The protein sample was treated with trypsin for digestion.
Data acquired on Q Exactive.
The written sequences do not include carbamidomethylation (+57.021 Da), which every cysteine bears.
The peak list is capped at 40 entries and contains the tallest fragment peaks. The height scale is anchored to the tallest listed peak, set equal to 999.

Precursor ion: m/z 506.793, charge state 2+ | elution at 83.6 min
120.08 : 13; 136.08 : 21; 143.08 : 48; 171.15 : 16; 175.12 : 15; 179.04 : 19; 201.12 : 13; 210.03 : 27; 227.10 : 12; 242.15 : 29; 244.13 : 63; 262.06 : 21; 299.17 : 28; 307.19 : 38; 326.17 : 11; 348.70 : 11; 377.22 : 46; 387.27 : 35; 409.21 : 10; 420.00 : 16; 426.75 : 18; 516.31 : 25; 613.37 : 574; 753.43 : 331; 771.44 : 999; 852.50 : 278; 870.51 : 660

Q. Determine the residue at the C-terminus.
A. Arginine, i.e. R.

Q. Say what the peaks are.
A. y1 +R at 175.12; y3 +VL at 387.27; y4 +E at 516.31; y5 +P at 613.37; y5^2 at 307.19; y7 +GT at 771.44; y8 +V at 870.51; b1 +[Carbamyl]-V at 143.08; b2 +V at 242.15; b3 +G at 299.17; y6-H2O^2 at 348.70; y7-H2O at 753.43; y7-H2O^2 at 377.22; y8-H2O at 852.50; y8-H2O^2 at 426.75; internal PE at 227.10; internal PEV at 326.17

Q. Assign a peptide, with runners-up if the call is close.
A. [Carbamyl]-VVGTPEVLR
Posterior probability: 85%
Next best: none close

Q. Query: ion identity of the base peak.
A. The ion y7 accounts for m/z 771.44: the last 7 residues (GTPEVLR), charge 1+.

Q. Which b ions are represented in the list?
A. b1, b2 and b3.

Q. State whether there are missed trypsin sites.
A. No missed sites.

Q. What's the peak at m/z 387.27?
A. The annotation at m/z 387.27 is y3, which stands for the last 3 residues (VLR), charge 1+.